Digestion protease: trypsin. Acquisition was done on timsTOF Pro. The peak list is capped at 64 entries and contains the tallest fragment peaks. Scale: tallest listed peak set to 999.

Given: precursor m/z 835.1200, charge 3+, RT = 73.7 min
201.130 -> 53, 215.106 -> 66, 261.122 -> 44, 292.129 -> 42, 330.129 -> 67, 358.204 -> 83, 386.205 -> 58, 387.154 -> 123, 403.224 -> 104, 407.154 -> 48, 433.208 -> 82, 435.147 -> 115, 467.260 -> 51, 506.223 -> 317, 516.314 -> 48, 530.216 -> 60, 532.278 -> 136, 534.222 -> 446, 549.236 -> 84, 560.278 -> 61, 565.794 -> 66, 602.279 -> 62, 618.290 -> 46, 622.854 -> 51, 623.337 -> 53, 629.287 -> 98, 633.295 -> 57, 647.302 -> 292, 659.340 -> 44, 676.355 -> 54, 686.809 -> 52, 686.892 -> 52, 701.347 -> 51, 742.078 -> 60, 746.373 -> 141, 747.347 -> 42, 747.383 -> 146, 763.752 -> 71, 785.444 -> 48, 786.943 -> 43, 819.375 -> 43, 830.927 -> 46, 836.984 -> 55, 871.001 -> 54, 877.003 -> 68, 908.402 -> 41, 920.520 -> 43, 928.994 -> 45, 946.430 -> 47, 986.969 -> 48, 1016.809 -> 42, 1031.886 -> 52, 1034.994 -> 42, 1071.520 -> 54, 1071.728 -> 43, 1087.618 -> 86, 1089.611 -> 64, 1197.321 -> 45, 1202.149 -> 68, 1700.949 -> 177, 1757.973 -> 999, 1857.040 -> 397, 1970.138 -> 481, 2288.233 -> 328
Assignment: DVDGFLVGGASLKPEFVDIINARA
Posterior probability: 0.90
Runners-up: -
Error: +10.5 ppm; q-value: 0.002; Precursor neutral mass: 2502.338 Da; Termini: one end was not made by the enzyme; Order taken from the database: D1-V2, G9-A10, S11-L12, K13-A24
Identified fragments: 215.11: b2 | 330.13: b3 | 387.15: b4 | 534.22: b5 | 565.79: y10-NH3^2 | 629.29: b6-H2O | 647.30: b6 | 686.89: y12^2 | 746.37: b7 | 763.75: y22^3 | 786.94: y14^2 | 920.52: y18-NH3^2 | 1087.62: y21^2 | 1700.95: y16 | 1757.97: y17 | 1857.04: y18 | 1970.14: y19